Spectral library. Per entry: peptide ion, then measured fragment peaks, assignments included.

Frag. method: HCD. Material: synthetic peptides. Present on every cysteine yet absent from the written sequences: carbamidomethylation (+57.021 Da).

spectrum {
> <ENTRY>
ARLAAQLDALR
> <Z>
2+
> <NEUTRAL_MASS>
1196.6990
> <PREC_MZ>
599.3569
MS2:
120.081; 4
129.102; 15
147.113; 4
158.092; 10 y1-NH3
175.119; 60 y1
185.129; 5 int. LA
203.103; 4
211.119; 39 b2-NH3
225.098; 9
228.146; 16 b2
271.176; 7 y2-NH3
324.203; 15 b3-NH3
341.229; 5 b3
359.240; 99 y3
395.241; 8 b4-NH3
412.270; 4 b4
420.239; 11 b8²⁺
455.760; 5 b9²⁺
474.268; 8 y4
483.305; 5 b5
555.326; 11 y10-NH3²⁺
563.832; 5
578.348; 5
581.840; 10
587.352; 12 y5
590.359; 14
590.851; 17
611.363; 12 b6
698.388; 4 y6-NH3
715.411; 12 y6
724.447; 7 b7
767.490; 5
786.445; 21 y7
839.473; 100 b8
857.484; 30 y8
910.513; 27 b9
970.570; 36 y9
995.606; 17 a10
1023.594; 28 b10
1041.610; 7
}
Confidence in the match: very high, 99%